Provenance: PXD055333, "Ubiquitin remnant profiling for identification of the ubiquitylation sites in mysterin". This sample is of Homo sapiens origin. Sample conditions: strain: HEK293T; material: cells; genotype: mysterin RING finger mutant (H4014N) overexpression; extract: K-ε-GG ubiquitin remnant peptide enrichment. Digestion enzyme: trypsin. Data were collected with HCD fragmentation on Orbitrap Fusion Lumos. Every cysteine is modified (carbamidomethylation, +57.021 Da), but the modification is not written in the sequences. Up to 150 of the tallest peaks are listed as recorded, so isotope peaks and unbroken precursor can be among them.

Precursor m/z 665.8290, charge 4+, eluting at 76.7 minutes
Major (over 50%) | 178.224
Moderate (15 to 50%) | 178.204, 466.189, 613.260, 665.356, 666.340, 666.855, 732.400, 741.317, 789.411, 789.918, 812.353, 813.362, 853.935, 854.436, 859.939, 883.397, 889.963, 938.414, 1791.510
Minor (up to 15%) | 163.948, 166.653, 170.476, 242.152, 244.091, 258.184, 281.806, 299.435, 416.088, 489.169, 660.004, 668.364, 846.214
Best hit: EGK[GG]QLSLHELTINEAAAQFCMR, high
Modified residues: a diglycine remnant of ubiquitin on K3; Precursor mass error: +0.8 ppm; Bonds covered: 8 of 21; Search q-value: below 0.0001; Protein match: NGFI-A-binding protein 2 (NAB2, Q15742); Taxon: Homo sapiens; Residues the ladder does not order: E1-I12, C20-R22
What each peak is: 613.260 -> y4; 741.317 -> y5; 883.397 -> y7; 812.353 -> y6; 854.436 -> b14(2+) isotope; 853.935 -> b14(2+); 732.400 -> b12(2+); 789.918 -> b13(2+) isotope; 789.411 -> b13(2+); 813.362 -> y6 isotope; 466.189 -> y3